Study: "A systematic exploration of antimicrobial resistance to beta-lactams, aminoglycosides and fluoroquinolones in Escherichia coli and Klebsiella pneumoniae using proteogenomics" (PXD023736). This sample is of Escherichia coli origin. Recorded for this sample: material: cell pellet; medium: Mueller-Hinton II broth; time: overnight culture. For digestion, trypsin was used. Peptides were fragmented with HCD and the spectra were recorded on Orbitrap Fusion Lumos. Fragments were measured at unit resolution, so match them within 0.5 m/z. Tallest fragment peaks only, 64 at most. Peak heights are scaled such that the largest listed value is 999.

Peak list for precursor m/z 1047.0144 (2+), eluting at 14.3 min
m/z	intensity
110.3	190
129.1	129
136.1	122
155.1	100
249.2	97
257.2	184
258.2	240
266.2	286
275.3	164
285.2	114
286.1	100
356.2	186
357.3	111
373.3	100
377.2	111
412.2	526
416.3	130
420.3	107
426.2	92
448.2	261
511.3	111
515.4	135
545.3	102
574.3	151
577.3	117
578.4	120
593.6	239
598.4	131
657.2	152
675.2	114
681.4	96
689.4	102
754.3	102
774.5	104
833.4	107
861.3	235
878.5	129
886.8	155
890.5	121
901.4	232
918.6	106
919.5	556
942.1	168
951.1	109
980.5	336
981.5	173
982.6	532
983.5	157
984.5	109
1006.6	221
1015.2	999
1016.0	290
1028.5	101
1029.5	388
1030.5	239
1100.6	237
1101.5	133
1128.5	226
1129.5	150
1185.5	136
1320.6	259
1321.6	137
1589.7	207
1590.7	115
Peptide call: YAGRPASASPAVGYM[+15.9949]SVHQK - secure, 99%
PTMs: oxidation on M15
Monoisotopic mass: 2092.0160 Da
Precursor mass error: -0.8 ppm
Bond coverage: 11 of 19
Observed mass: 2092.014 Da
Stretches of unproven order: Y1-R4, A6-A8, P10-A11, Y14-M15, Q19-K20
Assignments:
110.3	190	n/a
129.1	129	y1-H2O
136.1	122	n/a
155.1	100	n/a
249.2	97	n/a
257.2	184	y2-H2O
258.2	240	y2-NH3
266.2	286	n/a
275.3	164	y2
285.2	114	n/a
286.1	100	n/a
356.2	186	n/a
357.3	111	n/a
373.3	100	n/a
377.2	111	n/a
412.2	526	y3
416.3	130	n/a
420.3	107	a4
426.2	92	n/a
448.2	261	b4
511.3	111	y4
515.4	135	b11^2+
545.3	102	b5
574.3	151	n/a
577.3	117	n/a
578.4	120	n/a
593.6	239	n/a
598.4	131	y5
657.2	152	n/a
675.2	114	n/a
681.4	96	n/a
689.4	102	n/a
754.3	102	n/a
774.5	104	b8
833.4	107	a9
861.3	235	b9
878.5	129	n/a
886.8	155	n/a
890.5	121	y7-H2O
901.4	232	n/a
918.6	106	n/a
919.5	556	n/a
942.1	168	n/a
951.1	109	n/a
980.5	336	n/a
981.5	173	n/a
982.6	532	n/a
983.5	157	n/a
984.5	109	n/a
1006.6	221	n/a
1015.2	999	n/a
1016.0	290	n/a
1028.5	101	n/a
1029.5	388	b11
1030.5	239	b11 iso1
1100.6	237	a12
1101.5	133	n/a
1128.5	226	b12
1129.5	150	b12 iso1
1185.5	136	b13
1320.6	259	n/a
1321.6	137	n/a
1589.7	207	n/a
1590.7	115	n/a